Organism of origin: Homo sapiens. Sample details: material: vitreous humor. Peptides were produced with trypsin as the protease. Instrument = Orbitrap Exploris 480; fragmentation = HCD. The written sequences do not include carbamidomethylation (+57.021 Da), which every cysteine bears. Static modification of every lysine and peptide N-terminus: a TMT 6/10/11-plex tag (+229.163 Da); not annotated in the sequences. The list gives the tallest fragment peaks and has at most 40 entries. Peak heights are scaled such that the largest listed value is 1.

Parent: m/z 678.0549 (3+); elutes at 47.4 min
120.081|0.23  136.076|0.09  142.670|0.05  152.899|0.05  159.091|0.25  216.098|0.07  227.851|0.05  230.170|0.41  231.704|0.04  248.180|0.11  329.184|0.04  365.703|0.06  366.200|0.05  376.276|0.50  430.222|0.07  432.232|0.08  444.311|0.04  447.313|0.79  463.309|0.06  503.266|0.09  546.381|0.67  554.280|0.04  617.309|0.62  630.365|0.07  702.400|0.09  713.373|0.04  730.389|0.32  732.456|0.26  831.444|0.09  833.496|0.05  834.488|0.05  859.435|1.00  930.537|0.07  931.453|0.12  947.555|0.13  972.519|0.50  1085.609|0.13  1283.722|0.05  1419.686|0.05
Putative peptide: SDANLELINTWVAK (very strong)
Modified residues: only the fixed ones
Calculated monoisotopic mass: 2031.1406 Da
Share of listed intensity explained: 81%
Precursor neutral mass: 2031.143 Da
Cleavage: one end was not made by the enzyme
Matched peaks: 159.091 (Imm-W); 216.098 (int NT); 230.170 (whole tag); 329.184 (int INT); 376.276 (y1); 432.232 (b2); 447.313 (y2); 503.266 (b3); 546.381 (y3); 617.309 (b4); 702.400 (a5); 713.373 (b5-NH3); 730.389 (b5); 732.456 (y4); 831.444 (a6); 859.435 (b6); 947.555 (y6); 972.519 (b7); 1085.609 (b8)